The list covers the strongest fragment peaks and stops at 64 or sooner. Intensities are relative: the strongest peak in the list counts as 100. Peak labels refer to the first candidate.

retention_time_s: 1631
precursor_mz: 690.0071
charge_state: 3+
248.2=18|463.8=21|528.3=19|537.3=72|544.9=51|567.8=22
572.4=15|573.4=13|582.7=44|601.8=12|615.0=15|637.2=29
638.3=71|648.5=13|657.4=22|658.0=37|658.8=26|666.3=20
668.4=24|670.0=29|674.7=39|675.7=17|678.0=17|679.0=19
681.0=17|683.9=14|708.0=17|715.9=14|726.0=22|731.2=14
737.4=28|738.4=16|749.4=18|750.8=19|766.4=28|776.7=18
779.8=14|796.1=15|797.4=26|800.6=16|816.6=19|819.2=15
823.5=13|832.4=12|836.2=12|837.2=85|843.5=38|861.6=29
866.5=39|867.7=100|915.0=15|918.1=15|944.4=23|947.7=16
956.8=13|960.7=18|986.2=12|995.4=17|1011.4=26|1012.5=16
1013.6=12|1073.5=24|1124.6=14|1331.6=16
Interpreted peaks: 537.3 y4 | 638.3 y5 | 737.4 y6 | 866.5 y7 | 995.4 y8 | 1124.6 y9 | 572.4 b2 | 843.5 b5 | 944.4 b6 | 1073.5 b7 | 601.8 b8 2+ | 1331.6 b9 | 666.3 b9 2+ | 715.9 b10 2+ | 766.4 b11 2+ | 947.7 b14 2+ | 528.3 b7-H2O 2+ | 657.4 a3 or b9-H2O 2+ | 738.4 y6 M+1
Candidates: {"[+229.1629]-NC[+125.0477]ISATEEEVTPQHR": 0.99}
Mods: a TMT 6/10/11-plex tag on the N-terminus and N-ethylmaleimide on C2
Monoisotopic mass: 2066.9894 Da
Error: +4.9 ppm
From protein: Serine/threonine-protein kinase 11-interacting protein (Stk11ip, Q3TAA7)
Taxon: Mus musculus
Neutral mass: 2066.999 Da

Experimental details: The sample was taken from Mus musculus. Protease for the digest: trypsin. Acquisition: CID on LTQ Orbitrap Velos. Fragment tolerance: 0.5 m/z.